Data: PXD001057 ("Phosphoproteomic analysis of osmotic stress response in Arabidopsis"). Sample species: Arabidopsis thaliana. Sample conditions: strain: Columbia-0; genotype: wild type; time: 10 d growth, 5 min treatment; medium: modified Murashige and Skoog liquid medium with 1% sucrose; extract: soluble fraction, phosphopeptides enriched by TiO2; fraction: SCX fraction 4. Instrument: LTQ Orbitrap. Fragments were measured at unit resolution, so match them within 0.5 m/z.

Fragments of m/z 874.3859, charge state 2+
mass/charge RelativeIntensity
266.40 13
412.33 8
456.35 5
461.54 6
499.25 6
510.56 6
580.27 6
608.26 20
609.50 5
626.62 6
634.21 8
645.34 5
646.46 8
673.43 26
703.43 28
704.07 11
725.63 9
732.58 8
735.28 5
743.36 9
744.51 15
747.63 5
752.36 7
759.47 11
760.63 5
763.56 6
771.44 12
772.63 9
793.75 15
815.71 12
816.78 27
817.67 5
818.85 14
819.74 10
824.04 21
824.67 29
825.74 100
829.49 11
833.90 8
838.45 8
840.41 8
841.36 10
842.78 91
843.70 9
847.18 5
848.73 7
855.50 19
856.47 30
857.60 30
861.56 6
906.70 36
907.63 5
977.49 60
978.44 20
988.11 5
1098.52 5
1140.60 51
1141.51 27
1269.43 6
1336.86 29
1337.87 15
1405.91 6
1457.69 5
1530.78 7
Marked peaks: y6 645.34, y7 +S 732.58, y9 +SS 906.70, y10 +A 977.49, y11 +Y 1140.60, y13 +PV 1336.86, b3 +M(ox)PS(ph) 412.33, b5 +PV 608.26, b6 +Y 771.44, b7 +A 842.78, b14 1530.78, y14-98 1405.91, y14-98(2+) 703.43, b5-98 510.56, b6-98 673.43, b7-98 744.51, a5 580.27, a6 743.36, p-98(2+) 825.74, b7 iso1 843.70, y9 iso1 907.63, y10 iso1 978.44, y11 iso1 1141.51, y13 iso1 1337.87
Proposed peptides:
1) M(ox)PS(ph)PVYASSSNALEAK, 0.99
PTMs: oxidation on M1 and phosphorylation on S3 | Molecular formula: C71H115N18O29PS | Monoisotopic mass: 1746.7536 Da | Precursor mass error: +2.1 ppm | Backbone bonds with an ion: 7 of 15 | Precursor neutral mass: 1746.757 Da